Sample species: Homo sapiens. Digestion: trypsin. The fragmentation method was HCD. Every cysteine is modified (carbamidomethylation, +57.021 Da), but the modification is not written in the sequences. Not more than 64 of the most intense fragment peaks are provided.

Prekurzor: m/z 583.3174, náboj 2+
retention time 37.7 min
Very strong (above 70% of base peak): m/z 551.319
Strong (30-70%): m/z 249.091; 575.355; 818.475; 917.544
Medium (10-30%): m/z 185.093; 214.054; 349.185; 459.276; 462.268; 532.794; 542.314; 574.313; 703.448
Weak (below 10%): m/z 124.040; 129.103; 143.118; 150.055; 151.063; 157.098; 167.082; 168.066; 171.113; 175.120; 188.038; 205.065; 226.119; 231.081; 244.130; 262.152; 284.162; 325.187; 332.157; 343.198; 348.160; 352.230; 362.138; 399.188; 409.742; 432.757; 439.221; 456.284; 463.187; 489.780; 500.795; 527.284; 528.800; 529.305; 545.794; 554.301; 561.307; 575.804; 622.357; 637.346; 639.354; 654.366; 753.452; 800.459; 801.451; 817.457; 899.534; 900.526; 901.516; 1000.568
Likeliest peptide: TM[Oxidation]VDKLLSSR, very high, 99%
Error: +2.6 ppm
Bond coverage: 9 of 9
From protein: Serine/threonine-protein kinase PLK1 (PLK1, P53350)
Protein positions: 585-594
Measured neutral mass: 1164.620 Da
Annotation:
- y1, 175.120
- b2-CH4SO, 185.093
- b2-H2O, 231.081
- internal-DK, 244.130
- b2, 249.091
- y2, 262.152
- b3-CH4SO, 284.162
- y3-NH3, 332.157
- internal-VDK, 343.198
- b3, 348.160
- y3, 349.185
- y6²⁺, 352.230
- internal-M[Oxidation]VD, 362.138
- b4-CH4SO, 399.188
- y7²⁺, 409.742
- internal-VDKL, 456.284
- y8²⁺, 459.276
- y4, 462.268
- b4, 463.187
- y9-CH4SO²⁺, 500.795
- b5-CH4SO, 527.284
- y9²⁺, 532.794
- prec-CH4SO²⁺, 551.319
- prec-H2O²⁺, 574.313
- y5, 575.355
- y6, 703.448
- b7-CH4SO, 753.452
- y7-H2O, 800.459
- y7-NH3, 801.451
- b7, 817.457
- y7, 818.475
- y8-H2O, 899.534
- y8-NH3, 900.526
- y8, 917.544